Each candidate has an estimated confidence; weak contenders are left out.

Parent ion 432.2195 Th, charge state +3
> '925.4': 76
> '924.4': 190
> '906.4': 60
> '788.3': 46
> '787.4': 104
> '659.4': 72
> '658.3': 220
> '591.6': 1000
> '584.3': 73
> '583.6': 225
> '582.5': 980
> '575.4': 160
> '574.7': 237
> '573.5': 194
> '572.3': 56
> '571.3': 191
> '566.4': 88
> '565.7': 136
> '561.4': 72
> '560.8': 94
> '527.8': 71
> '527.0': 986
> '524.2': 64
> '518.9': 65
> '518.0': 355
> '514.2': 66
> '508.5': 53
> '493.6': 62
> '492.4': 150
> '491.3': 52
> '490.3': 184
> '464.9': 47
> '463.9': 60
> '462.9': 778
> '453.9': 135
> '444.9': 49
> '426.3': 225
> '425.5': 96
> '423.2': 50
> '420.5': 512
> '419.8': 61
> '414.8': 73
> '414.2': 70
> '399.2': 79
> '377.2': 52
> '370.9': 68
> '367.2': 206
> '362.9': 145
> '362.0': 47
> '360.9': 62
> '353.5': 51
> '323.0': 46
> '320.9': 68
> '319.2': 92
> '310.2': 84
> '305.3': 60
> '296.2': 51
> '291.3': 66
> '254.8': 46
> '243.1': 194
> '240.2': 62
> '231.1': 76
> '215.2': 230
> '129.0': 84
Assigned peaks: y3+ +GYK = 367.2, y4+ +F = 514.2, y5+ +G = 571.3, y6+ +S = 658.3, y7+ +E = 787.4, y8+ +H = 924.4, y8++ = 462.9, y9++ +K = 527.0, y10++ +E = 591.6, b2+ +IE = 243.1, b5++ +KHE = 319.2, b6++ +S = 362.9, b10++ = 574.7, y1-H2O+ = 129.0, y8-H2O+ = 906.4, y8-H2O++ = 453.9, y9-H2O++ = 518.0, y10-H2O++ = 582.5, b4-H2O+ = 490.3, b10-H2O++ = 565.7, a2+ = 215.2, prec-H2O+++ = 426.3, y5+ iso1 = 572.3, y6+ iso1 = 659.4, y7+ iso1 = 788.3, y8+ iso1 = 925.4
Interpretation: IEKHESGFGYK - near certain
Modifications: none
Elemental formula: C59H87N15O18
Calculated mass: 1293.6354 Da
Precursor mass error: +1.0 ppm
Intensity explained: 68%
Residues whose order the peaks leave open: G9-Y10

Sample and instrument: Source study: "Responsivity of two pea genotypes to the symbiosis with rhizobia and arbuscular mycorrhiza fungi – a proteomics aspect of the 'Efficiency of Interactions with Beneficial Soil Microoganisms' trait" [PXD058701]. Biological source: Lathyrus oleraceus. Sample conditions: strain: k-8274 (cv. Vendevil, highly responsive); material: root; treatment: Rhizobium leguminosarum bv. viciae RCAM 1026 + arbuscular mycorrhizal fungi; time: 4 weeks growth; medium: non-sterile soil. Digest: trypsin. MS/MS on LTQ Orbitrap, fragmentation by CID. The fragment scans are low resolution (about ±0.5 m/z).